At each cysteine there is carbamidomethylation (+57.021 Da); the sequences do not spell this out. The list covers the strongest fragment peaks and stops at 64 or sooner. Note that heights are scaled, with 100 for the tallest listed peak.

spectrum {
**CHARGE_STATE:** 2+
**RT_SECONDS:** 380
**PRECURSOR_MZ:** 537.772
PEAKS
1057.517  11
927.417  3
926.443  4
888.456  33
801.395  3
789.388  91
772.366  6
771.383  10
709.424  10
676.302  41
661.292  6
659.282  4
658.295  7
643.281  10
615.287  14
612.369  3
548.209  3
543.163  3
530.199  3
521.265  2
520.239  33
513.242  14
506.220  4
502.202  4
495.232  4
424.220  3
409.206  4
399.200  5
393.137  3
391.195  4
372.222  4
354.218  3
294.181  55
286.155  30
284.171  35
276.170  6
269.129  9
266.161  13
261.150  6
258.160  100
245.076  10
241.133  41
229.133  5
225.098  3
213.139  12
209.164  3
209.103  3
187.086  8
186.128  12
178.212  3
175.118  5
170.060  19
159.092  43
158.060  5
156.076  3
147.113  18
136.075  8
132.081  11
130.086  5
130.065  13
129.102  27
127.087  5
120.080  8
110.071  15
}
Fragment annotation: imm. H (110.071) | y1-H2O (129.102) | y1-NH3 (130.086) | imm. Y (136.075) | y1 (147.113) | imm. W (159.092) | a2 (258.160) | y2-H2O (266.161) | y2 (284.171) | b2 (286.155) | internal IYN (391.195) | internal YND (393.137) | y3 (399.200) | y4-H2O (495.232) | internal IYND (506.220) | y4 (513.242) | internal YNDH (530.199) | y5-H2O (658.295) | y5-NH3 (659.282) | y5 (676.302) | y6-H2O (771.383) | y6-NH3 (772.366) | y6 (789.388) | y7 (888.456)
Likeliest peptide: WVIYNDHK
P(correct): 99%
Share of listed intensity explained: 59%
Bonds covered: 7 of 7
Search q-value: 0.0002

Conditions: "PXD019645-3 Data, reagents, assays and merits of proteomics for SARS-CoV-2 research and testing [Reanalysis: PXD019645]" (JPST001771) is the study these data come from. Recorded for this sample: material: cells. Proteolysis was carried out with trypsin. These spectra were measured on Orbitrap Fusion Lumos.